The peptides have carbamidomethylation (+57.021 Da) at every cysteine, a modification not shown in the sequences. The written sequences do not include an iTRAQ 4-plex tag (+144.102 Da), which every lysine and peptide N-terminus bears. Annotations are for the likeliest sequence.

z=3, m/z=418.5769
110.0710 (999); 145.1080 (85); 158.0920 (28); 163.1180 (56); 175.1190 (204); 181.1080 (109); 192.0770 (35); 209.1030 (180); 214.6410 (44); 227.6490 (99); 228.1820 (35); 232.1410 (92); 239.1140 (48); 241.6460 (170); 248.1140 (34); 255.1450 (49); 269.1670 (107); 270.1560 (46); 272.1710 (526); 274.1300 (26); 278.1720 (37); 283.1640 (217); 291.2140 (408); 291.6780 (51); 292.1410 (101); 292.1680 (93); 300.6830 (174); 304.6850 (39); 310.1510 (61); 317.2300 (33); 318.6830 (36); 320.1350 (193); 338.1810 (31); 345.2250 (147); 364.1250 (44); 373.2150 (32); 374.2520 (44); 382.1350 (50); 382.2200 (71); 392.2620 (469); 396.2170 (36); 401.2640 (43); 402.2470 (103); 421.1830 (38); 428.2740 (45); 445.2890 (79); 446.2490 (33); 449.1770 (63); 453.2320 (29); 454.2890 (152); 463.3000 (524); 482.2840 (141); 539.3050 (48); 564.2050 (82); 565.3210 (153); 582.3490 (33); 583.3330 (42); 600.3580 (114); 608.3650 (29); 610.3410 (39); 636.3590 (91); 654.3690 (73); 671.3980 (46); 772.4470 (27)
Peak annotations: 291.2140 is y1 +K, 392.2620 is y2 +T, 463.3000 is y3 +A, 600.3580 is y4 +H, 300.6830 is y4^2, 671.3980 is y5 +A, 772.4470 is y6 +T, 232.1410 is b1 +S, 345.2250 is b2 +L, 482.2840 is b3 +H, 241.6460 is b3^2, 583.3330 is b4 +T, 292.1680 is b4^2, 654.3690 is b5 +A, 396.2170 is b6^2 +H, 374.2520 is y2-H2O, 445.2890 is y3-H2O, 582.3490 is y4-H2O, 291.6780 is y4-H2O^2, 446.2490 is y7-H2O^2, 565.3210 is b4-H2O, 283.1640 is b4-H2O^2, 636.3590 is b5-H2O, 318.6830 is b5-H2O^2, 317.2300 is a2, 454.2890 is a3, 181.1080 is internal AH-CO, 209.1030 is internal AH, 239.1140 is internal HT, 292.1410 is internal HTA-H2O, 310.1510 is internal HTA, 110.0710 is imm. H, 145.1080 is tag ion
Call: SLHTAHATK
Est. probability: 0.99
Elemental formula: C49[13C]6H92N16[15N]2O15
Calculated mass: 1252.7132 Da
Precursor mass error: -3.4 ppm
Protein match: ATP-dependent (S)-NAD(P)H-hydrate dehydratase (Naxd, Q9CZ42)
Species: Mus musculus
Cleavage: one end was not made by the enzyme
Order not fixed by the main ion series: none

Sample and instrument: Source species: Mus musculus. The sample: material: sperm; itraq mix: Cmtm4 knockout and wild type. Digest: trypsin. MS instrument: Q Exactive.